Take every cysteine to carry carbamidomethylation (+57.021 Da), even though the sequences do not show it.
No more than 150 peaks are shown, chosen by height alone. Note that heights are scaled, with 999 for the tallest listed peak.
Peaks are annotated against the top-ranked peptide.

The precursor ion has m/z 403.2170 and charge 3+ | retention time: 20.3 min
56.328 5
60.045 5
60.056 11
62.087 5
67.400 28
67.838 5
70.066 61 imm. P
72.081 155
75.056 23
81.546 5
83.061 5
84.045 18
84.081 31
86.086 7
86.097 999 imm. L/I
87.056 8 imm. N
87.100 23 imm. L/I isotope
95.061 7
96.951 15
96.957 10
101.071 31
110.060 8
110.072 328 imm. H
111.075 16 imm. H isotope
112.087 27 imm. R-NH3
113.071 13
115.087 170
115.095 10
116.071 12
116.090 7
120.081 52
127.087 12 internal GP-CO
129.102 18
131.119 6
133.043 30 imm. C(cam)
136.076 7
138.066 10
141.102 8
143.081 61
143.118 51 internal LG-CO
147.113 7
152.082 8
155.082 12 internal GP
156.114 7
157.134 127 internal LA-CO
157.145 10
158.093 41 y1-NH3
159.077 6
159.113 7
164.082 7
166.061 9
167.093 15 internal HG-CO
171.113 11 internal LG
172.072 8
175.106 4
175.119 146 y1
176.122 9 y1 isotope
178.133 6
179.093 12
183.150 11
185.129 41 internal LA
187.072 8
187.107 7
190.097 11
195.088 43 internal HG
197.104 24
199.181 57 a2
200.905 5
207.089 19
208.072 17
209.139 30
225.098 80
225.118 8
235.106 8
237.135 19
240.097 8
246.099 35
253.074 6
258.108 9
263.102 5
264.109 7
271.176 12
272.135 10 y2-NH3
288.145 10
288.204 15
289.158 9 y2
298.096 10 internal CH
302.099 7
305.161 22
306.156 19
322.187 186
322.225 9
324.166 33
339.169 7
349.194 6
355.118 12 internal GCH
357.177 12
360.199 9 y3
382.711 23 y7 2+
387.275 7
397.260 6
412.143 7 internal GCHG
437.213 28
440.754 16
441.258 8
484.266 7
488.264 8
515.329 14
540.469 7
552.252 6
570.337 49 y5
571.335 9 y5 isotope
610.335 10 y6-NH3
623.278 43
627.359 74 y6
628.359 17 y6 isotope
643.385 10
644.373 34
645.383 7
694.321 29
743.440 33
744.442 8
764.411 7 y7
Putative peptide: LLGCHGPLANR
Confidence: 0.90
Modifications: only the fixed ones
Calculated mass: 1206.6292 Da
Precursor mass error: +0.0 ppm
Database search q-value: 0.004
Precursor neutral mass: 1206.629 Da

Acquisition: Proteins were proteolysed with trypsin. Fragmentation by HCD.